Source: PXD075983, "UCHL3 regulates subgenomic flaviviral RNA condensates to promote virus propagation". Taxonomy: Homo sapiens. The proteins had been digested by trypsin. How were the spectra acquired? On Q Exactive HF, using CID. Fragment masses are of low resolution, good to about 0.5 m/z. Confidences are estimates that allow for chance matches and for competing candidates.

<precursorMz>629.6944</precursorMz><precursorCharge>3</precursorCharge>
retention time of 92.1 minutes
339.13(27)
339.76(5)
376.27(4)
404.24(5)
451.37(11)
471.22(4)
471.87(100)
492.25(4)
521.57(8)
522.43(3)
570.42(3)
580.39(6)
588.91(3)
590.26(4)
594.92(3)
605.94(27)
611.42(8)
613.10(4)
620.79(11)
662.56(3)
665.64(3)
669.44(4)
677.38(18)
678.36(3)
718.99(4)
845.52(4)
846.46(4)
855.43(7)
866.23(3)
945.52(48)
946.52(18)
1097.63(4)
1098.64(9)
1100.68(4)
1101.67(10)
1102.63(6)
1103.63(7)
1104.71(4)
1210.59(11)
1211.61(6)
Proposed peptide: YLHVGYIVPPAPEK[TMTpro]
Confidence: confident
Runners-up: none
Chemical formula: C85[13C]7H140N18[15N]2O22 | Share of listed intensity explained: 68% | Backbone bonds with an ion: 6 of 13 | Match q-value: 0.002 | Source protein: Sorting nexin-2 (SNX2, O60749) | Residues: 198-211 | Taxon: Homo sapiens | Measured neutral mass: 1886.061 Da | Order not fixed by the main ion series: Y1-I7, P10-A11
Assigned peaks: 451.37 = y1 | 580.39 = y2 | 677.38 = y3 | 339.13 = y3(2+) | 845.52 = y5 | 471.87 = y6(2+) | 846.46 = b7 | 945.52 = b8 | 1210.59 = b11 | 605.94 = b11(2+) | 718.99 = b13(2+) | 678.36 = y3 M+1 | 946.52 = b8 M+1 | 1211.61 = b11 M+1